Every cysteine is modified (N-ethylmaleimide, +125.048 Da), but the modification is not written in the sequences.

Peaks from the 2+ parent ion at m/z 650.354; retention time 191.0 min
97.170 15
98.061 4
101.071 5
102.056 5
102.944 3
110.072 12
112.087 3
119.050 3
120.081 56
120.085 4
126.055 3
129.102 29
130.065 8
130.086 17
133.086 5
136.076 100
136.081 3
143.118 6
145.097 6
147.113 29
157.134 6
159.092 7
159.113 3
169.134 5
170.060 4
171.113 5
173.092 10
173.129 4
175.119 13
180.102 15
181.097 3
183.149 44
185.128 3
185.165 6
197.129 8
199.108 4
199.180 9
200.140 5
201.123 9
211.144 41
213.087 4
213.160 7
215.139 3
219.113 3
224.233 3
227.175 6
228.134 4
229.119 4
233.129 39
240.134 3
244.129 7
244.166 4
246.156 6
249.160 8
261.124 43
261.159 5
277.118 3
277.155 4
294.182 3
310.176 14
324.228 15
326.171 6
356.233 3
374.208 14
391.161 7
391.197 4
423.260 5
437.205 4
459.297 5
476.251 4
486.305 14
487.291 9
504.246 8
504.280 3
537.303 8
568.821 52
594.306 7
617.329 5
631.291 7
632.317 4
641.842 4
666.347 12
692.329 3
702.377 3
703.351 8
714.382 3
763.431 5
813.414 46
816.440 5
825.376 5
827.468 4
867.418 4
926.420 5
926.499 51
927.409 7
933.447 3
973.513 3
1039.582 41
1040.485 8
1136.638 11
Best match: YPLLFENLYK [0.99]
Elemental formula: C65H94N12O16 | Explained intensity: 68% | Backbone bonds with an ion: 9 of 9 | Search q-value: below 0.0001 | Precursor neutral mass: 1298.693 Da | Residues whose order the peaks leave open: none
Peak labels: 136.076 is Imm-Y, 120.081 is Imm-F, 568.821 is y9(2+), 926.499 is y7, 813.414 is y6, 183.149 is PL-CO internal, 261.124 is b2, 1039.582 is y8, 211.144 is PL internal, 233.129 is a2, 147.113 is y1, 129.102 is y1-H2O, 130.086 is y1-NH3, 324.228 is PLL internal, 374.208 is b3, 310.176 is y2, 666.347 is y5, 1136.638 is y9, 199.180 is LL-CO internal, 487.291 is b4, 504.246 is LFEN internal, 537.303 is y4, 249.160 is LY-CO internal, 391.161 is FEN internal, 227.175 is LL internal, 102.056 is Imm-E, 423.260 is y3, 459.297 is a4, 261.159 is LF internal, 200.140 is NL-CO internal, 641.842 is parent-NH3(2+), 391.197 is NLY internal, 228.134 is NL internal, 277.155 is LY internal, 714.382 is PLLFEN internal, 277.118 is FE internal

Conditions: Taxonomy: Drosophila melanogaster. Experimental condition: strain: S2R+; material: cells; genotype: control knockdown (lacZ dsRNA). Protein digestion was performed with trypsin. Instrument: Q Exactive Plus; fragmentation: HCD.